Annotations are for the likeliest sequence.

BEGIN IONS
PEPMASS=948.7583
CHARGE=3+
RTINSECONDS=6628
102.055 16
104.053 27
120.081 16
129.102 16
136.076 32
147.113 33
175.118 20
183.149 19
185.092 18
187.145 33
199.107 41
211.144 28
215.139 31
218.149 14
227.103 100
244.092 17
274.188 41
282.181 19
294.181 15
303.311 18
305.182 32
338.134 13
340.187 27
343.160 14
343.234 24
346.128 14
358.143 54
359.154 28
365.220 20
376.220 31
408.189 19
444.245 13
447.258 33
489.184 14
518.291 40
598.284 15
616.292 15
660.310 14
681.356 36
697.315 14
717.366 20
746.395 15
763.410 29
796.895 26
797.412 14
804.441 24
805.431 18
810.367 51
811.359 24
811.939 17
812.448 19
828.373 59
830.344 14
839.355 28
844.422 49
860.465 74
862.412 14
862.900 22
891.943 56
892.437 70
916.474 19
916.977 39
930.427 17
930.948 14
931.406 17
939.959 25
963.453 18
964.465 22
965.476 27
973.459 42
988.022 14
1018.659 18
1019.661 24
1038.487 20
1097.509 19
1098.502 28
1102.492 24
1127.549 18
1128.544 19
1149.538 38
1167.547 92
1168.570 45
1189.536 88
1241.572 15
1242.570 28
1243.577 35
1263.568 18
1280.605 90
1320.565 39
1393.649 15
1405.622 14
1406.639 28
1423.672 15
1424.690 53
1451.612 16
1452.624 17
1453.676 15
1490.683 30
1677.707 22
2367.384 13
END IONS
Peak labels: Imm-E = 102.055 | Imm-M = 104.053 | y1-18 = 129.102 | Imm-Y = 136.076 | y1 = 147.113 | a2 = 183.149 | b2 = 211.144 | y2 = 218.149 | b3-18 = 294.181 | y3 = 305.182 | PLE internal = 340.187 | PEM internal = 358.143 | y4 = 376.220 | y5 = 447.258 | PEMM internal = 489.184 | y6 = 518.291 | y7 = 681.356 | b8-18 = 810.367 | b8-17 = 811.359 | b8 = 828.373 | y15-18(2+) = 830.344 | y15(2+) = 839.355 | y8 = 844.422 | y9 = 973.459 | y10 = 1102.492 | b11-18 = 1149.538 | b11 = 1167.547 | y11 = 1189.536 | y12 = 1320.565 | b13 = 1393.649 | y13 = 1451.612 | y13 iso1 = 1452.624 | y15 = 1677.707
Top candidate: LPTNEDGTPLEPEMMSEEYYAAASAK
Posterior probability: 0.99
Calculated mass: 2843.2517 Da
Error: +0.5 ppm
Matched intensity: 38%

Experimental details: Proteolytic enzyme: trypsin. How were the ions fragmented? By HCD.